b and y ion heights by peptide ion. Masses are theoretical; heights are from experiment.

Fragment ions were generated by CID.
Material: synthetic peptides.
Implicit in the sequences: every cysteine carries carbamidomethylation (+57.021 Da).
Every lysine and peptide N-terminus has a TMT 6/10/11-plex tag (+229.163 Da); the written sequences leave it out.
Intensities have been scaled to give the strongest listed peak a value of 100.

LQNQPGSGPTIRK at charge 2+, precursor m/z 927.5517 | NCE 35
#1 1511.8491 (14.0) = y12
#2 1478.8276 (12.0) = b12
#3 1383.7905 (18.0) = y11
#4 1322.7266 (5.0) = b11
#5 1269.7477 (11.0) = y10
#6 1209.6425 (3.0) = b10
#7 1141.6891 (100.0) = y9
#8 1108.5948 (2.0) = b9
#9 1044.6364 (6.0) = y8
#10 1011.5421 (6.0) = b8
#11 987.6149 (7.0) = y7
#12 954.5206 (9.0) = b7
#13 900.5828 (16.0) = y6
#14 867.4886 (7.0) = b6
#15 843.5613 (8.0) = y5
#16 810.4671 (4.0) = b5
#17 756.4282 (15.0) = y12^2+
#18 746.5086 (1.0) = y4
#19 739.9175 (19.0) = b12^2+
#20 713.4144 (66.0) = b4
#21 692.3989 (4.0) = y11^2+
#22 645.4609 (4.0) = y3
#23 635.3774 (2.0) = y10^2+
#24 585.3558 (21.0) = b3
#25 571.3481 (6.0) = y9^2+
#26 532.3768 (6.0) = y2
#27 471.3128 (16.0) = b2
#28 376.2757 (13.0) = y1
#29 343.2543 (13.0) = b1

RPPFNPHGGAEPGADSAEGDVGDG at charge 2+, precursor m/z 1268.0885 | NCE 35
#1 1887.9299 (1.0) = b17
#2 1729.8608 (18.0) = b15
#3 1694.6888 (5.0) = y19
#4 1614.8339 (2.0) = b14
#5 1597.6361 (2.0) = y18
#6 1543.7968 (2.0) = b13
#7 1486.7753 (2.0) = b12
#8 1460.5771 (3.0) = y17
#9 1403.5557 (2.0) = y16
#10 1389.7225 (54.0) = b11
#11 1230.5725 (81.0) = b23^2+
#12 1189.6428 (4.0) = b9
#13 1173.0591 (11.0) = b22^2+
#14 1146.4546 (27.0) = y13
#15 1144.5483 (13.0) = b21^2+
#16 1132.6213 (8.0) = b8
#17 1095.0142 (100.0) = b20^2+
#18 1075.5999 (16.0) = b7
#19 1049.4017 (2.0) = y12
#20 1037.5006 (5.0) = b19^2+
#21 1008.9899 (34.0) = b18^2+
#22 944.4686 (8.0) = b17^2+
#23 938.5410 (3.0) = b6
#24 921.3432 (5.0) = y10
#25 908.9501 (2.0) = b16^2+
#26 865.4340 (33.0) = b15^2+
#27 841.4882 (17.0) = b5
#28 807.9205 (4.0) = b14^2+
#29 806.3163 (5.0) = y9
#30 799.3217 (2.0) = y18^2+
#31 772.4020 (2.0) = b13^2+
#32 727.4453 (4.0) = b4
#33 648.2471 (2.0) = y7
#34 483.3241 (1.0) = b2
#35 386.2713 (4.0) = b1

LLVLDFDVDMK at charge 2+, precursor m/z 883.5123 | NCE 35
#1 1423.7704 (6.2) = y10
#2 1390.7489 (4.2) = b10
#3 1310.6864 (8.3) = y9
#4 1259.7085 (18.8) = b9
#5 1211.6179 (18.8) = y8
#6 1144.6815 (2.1) = b8
#7 1098.5339 (100.0) = y7
#8 1045.6132 (14.6) = b7
#9 983.5070 (20.8) = y6
#10 930.5862 (4.2) = b6
#11 836.4385 (10.4) = y5
#12 783.5178 (27.1) = b5
#13 721.4116 (16.7) = y4
#14 668.4908 (12.5) = b4
#15 655.8468 (8.3) = y9^2+
#16 622.3431 (4.2) = y3
#17 555.4067 (12.5) = b3
#18 507.3162 (33.3) = y2
#19 456.3383 (18.8) = b2
#20 376.2757 (14.6) = y1
#21 343.2543 (8.3) = b1